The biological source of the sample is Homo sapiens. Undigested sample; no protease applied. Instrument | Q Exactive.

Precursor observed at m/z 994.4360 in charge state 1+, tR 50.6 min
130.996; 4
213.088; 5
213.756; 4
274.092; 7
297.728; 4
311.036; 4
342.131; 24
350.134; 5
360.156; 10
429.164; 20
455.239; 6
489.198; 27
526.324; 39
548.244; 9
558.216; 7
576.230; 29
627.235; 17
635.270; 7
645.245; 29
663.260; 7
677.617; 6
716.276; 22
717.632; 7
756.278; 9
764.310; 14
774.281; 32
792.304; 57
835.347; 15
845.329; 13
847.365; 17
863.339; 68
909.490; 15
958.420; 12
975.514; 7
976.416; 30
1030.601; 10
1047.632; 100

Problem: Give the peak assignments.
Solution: int(PD) (213.088), int(PDE) (342.131), b3+ (360.156), int(PDES) (429.164), b4+ (489.198), b5-H2O+ (558.216), b5+ (576.230), a6+ (635.270), b6-H2O+ (645.245), b6+ (663.260), a7+ (764.310), b7+ (792.304), a8+ (835.347), b8-H2O+ (845.329), y8+ (847.365), b8+ (863.339), precursor-H2O+ (976.416)

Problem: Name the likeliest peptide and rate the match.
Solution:
1) FPDESSEAL - 0.99